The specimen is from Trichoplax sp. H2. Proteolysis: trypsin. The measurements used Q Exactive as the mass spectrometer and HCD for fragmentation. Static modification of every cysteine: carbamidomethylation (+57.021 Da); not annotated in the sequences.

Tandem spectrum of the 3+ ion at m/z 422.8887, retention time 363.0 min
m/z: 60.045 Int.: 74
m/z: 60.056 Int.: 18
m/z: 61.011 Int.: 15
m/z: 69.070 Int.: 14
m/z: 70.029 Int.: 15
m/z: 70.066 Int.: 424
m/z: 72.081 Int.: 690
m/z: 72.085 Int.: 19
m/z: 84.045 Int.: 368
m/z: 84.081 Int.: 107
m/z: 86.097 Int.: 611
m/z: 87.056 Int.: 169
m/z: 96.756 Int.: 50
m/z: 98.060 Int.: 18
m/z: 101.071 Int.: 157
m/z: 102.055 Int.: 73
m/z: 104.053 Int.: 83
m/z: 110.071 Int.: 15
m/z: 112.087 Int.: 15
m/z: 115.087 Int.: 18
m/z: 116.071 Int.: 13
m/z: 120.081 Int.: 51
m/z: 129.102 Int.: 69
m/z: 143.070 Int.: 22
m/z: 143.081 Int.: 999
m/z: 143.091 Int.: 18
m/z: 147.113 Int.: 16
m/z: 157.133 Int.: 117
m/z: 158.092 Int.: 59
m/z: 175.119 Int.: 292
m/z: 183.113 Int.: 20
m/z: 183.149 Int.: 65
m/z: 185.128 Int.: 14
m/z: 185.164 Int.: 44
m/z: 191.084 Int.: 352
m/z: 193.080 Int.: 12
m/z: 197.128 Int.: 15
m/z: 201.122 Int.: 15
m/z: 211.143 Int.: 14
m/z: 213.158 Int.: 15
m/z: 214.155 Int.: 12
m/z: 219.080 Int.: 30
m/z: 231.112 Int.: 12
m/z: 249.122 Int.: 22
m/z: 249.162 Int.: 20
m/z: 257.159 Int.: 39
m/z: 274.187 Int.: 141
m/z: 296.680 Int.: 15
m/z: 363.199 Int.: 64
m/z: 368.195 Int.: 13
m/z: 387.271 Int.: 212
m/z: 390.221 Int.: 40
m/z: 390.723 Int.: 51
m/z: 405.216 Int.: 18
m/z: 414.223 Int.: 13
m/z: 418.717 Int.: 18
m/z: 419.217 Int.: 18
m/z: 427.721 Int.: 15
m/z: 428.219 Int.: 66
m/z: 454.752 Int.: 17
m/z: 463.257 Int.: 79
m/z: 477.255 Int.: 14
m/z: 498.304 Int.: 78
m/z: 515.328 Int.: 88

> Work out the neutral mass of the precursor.
Applying (m/z − 1.00728) × 3 yields 1265.644 Da.

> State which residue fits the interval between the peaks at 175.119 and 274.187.
The residue mass of valine (V) is 99.068, which matches the gap of 99.068.

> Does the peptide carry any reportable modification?
No reportable modification.

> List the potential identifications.
ALEFAMSDKVR
Assignment confidence: 90%

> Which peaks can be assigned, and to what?
* 60.045 = S immonium
* 72.081 = V immonium
* 84.045 = E-H2O immonium
* 84.081 = K-NH3 immonium
* 86.097 = L/I immonium
* 102.055 = E immonium
* 104.053 = M immonium
* 112.087 = R-NH3 immonium
* 120.081 = F immonium
* 157.133 = a2
* 158.092 = y1-NH3
* 175.119 = y1
* 185.128 = b2
* 257.159 = y2-NH3
* 274.187 = y2
* 368.195 = y6^2
* 477.255 = y8^2

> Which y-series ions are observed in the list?
y1, y2, y6 and y8.

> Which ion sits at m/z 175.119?
Assignment for m/z 175.119: y1, i.e. the last residue (R), charge 1+.